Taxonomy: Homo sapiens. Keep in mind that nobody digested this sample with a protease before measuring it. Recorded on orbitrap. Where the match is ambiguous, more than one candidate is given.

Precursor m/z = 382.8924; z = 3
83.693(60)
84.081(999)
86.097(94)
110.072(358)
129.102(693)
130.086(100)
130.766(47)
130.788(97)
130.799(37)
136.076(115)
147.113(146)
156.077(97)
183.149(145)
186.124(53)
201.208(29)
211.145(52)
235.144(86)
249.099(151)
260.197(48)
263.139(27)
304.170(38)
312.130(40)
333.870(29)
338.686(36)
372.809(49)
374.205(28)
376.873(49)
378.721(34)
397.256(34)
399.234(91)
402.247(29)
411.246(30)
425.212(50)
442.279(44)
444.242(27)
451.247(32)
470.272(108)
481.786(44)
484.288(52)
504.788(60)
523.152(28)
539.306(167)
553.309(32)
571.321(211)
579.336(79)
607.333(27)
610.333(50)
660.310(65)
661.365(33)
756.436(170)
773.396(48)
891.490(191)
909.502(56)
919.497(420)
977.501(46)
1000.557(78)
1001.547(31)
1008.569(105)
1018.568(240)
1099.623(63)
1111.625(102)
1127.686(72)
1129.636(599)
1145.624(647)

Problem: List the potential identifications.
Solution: KVYGKSSHLK
How sure: 99%

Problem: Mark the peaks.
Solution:
m/z 147.113: y1
m/z 260.197: y2
m/z 397.256: y3
m/z 484.288: y4
m/z 571.321: y5
m/z 756.436: y7
m/z 378.721: y7++
m/z 919.497: y8
m/z 1018.568: y9
m/z 444.242: b8++
m/z 1000.557: b9
m/z 129.102: y1-H2O
m/z 130.086: y1-NH3
m/z 553.309: y5-H2O
m/z 451.247: y8-H2O++
m/z 1001.547: y9-NH3
m/z 211.145: b2-NH3
m/z 374.205: b3-NH3
m/z 312.130: int(SSH)
m/z 425.212: int(SSHL)
m/z 84.081: immonium K-NH3
m/z 86.097: immonium L/I
m/z 110.072: immonium H
m/z 136.076: immonium Y

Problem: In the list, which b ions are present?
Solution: b8 and b9.